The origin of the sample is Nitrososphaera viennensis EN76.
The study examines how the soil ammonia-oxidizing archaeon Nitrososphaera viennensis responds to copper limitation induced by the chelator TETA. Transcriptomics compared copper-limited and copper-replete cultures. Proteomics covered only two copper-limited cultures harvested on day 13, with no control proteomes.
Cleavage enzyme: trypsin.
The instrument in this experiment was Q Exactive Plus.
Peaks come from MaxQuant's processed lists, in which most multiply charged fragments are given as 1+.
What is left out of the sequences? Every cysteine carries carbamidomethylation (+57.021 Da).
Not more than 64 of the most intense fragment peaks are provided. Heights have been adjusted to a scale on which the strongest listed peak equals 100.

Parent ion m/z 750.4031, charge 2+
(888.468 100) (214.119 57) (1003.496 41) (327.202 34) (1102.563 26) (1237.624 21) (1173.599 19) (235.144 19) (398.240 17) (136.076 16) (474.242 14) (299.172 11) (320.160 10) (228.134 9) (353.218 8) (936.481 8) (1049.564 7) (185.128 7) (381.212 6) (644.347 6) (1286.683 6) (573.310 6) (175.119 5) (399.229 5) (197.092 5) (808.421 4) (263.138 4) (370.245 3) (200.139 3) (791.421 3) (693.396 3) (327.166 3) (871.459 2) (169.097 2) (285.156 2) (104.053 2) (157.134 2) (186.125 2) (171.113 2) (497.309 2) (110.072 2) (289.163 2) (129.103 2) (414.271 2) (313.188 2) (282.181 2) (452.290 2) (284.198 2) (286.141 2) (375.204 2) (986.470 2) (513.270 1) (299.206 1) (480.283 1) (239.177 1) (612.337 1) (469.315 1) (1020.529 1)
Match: VNLAVDPFAVGQNR (confidence 0.99)
Elemental formula: C66H106N20O20 | Calculated monoisotopic mass: 1498.7892 Da | Error: +1.6 ppm | Intensity explained: 76% | Bonds covered: 11 of 13 | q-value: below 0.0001 | Organism: Nitrososphaera viennensis | Neutral mass: 1498.792 Da | Order not shown by the fragments: V1-N2, G11-Q12
Marked peaks: y8 = 888.468, b2 = 214.119, y9 = 1003.496, b3 = 327.202, y10 = 1102.563, y11 = 1173.599, b4 = 398.240, y4 = 474.242, int(NLA) = 299.172, int(NL) = 228.134, int(LA) = 185.128, b4-NH3 = 381.212, y6 = 644.347, y12 = 1286.683, y5 = 573.310, y1 = 175.119, b2-NH3 = 197.092, a4 = 370.245, int(NL-CO) = 200.139, y7 = 791.421, int(VGQ) = 285.156, int(LA-CO) = 157.134, a2 = 186.125, int(AV) = 171.113, b5 = 497.309, y2 = 289.163, int(LAV) = 284.198, int(AVD) = 286.141, int(FAVG) = 375.204, y9-NH3 = 986.470, a3 = 299.206, b5-NH3 = 480.283, b6 = 612.337, a5 = 469.315